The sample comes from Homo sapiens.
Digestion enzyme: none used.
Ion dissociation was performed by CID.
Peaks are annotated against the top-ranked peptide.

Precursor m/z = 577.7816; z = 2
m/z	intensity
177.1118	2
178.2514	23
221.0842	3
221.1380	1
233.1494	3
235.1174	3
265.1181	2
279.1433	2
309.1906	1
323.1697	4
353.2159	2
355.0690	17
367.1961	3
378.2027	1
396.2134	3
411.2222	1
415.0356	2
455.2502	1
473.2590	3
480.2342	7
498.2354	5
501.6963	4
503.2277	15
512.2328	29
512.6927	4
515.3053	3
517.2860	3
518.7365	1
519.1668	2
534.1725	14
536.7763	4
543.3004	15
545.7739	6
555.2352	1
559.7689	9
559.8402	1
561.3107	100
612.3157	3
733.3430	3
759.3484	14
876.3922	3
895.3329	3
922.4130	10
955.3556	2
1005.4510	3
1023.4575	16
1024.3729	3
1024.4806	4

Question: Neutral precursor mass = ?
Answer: It is 1153.549 Da, since (m/z − 1.00728) × 2 gives that value.

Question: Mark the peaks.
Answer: 233.1494 y2 | 396.2134 y3 | 612.3157 b5 | 759.3484 b6 | 922.4130 b7 | 1023.4575 b8 | 512.2328 b8++ | 378.2027 y3-H2O | 876.3922 y7-H2O | 1005.4510 b8-H2O | 503.2277 b8-H2O++

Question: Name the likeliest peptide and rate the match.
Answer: FLDHVM[+15.9949]YTI (prob. 0.99)

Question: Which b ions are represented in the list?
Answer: b5, b6, b7 and b8.